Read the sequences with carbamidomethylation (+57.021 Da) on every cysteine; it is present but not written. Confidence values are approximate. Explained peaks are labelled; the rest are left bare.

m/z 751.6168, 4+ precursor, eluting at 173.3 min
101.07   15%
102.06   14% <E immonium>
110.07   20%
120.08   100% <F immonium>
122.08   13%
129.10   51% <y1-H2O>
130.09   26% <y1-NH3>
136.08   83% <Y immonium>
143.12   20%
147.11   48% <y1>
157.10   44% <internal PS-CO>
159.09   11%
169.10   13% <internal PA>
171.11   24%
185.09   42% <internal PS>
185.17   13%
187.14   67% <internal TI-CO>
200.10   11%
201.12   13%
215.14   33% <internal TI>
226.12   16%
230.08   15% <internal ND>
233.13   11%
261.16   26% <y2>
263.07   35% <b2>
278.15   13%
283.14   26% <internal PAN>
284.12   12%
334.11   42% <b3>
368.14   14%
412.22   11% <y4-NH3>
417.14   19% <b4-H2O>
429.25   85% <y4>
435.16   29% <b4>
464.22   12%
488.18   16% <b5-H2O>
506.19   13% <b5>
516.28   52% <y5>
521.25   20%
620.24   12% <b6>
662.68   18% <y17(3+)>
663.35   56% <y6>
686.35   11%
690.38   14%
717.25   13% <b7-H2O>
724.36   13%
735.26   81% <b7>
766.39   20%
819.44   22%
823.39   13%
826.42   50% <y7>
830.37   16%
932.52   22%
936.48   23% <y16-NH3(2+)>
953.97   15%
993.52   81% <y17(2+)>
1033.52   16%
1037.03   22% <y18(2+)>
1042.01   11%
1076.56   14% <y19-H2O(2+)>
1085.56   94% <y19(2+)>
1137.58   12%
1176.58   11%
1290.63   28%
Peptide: M(ox)DATANDVPSPYEVRGFPTIYFSPANK, 99%
Share of listed intensity explained: 75%; Protein's organism: Homo sapiens; Residues the ladder does not order: M1-D2, P11-I20, P24-A25

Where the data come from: Species: Homo sapiens. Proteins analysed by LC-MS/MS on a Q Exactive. Sample conditions: method: Q Exactive, LC-MS/MS. Proteolysis was carried out with trypsin. Fragmented by HCD.